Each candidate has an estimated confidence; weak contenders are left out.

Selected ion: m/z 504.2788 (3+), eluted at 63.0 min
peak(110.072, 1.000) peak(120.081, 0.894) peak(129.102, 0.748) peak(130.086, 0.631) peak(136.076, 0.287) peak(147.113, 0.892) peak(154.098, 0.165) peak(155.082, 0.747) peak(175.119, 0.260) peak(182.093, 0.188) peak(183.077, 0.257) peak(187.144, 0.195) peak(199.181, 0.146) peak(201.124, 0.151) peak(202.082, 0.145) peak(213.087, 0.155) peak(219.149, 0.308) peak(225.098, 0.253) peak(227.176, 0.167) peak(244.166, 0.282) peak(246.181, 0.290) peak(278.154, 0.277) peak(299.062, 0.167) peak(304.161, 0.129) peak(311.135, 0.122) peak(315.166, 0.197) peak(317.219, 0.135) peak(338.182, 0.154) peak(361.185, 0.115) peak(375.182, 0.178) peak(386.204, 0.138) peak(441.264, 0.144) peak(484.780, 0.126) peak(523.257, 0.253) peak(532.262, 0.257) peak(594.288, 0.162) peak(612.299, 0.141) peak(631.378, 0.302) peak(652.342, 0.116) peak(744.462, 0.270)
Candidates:
* QAETLSHLSNLAVK	high
Chemical formula: C65H111N19O22; Error: -0.4 ppm; Matched intensity: 58%; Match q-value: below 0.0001; Neutral mass: 1509.815 Da
Fragment annotation:
110.07 H immonium
129.10 y1-H2O
130.09 y1-NH3
147.11 y1
182.09 b2-H2O
183.08 b2-NH3
201.12 int(LS)
202.08 int(SN)
225.10 int(SH)
246.18 y2
311.14 b3-H2O
315.17 int(LSN)
317.22 y3
338.18 int(LSH)
375.18 b7-H2O^2
386.20 int(SNLA)
441.26 y8^2
484.78 y9^2
532.26 b10-H2O^2
612.30 b6-H2O
631.38 y6
744.46 y7

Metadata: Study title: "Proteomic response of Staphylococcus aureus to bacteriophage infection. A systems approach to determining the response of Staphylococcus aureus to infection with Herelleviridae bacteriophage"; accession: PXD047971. The biological source of the sample is Staphylococcus aureus. Recorded for this sample: strain: SA191REV (sequence type 239); material: cells; medium: LB. The protease used was trypsin. The mass spectrometer was Q Exactive HF.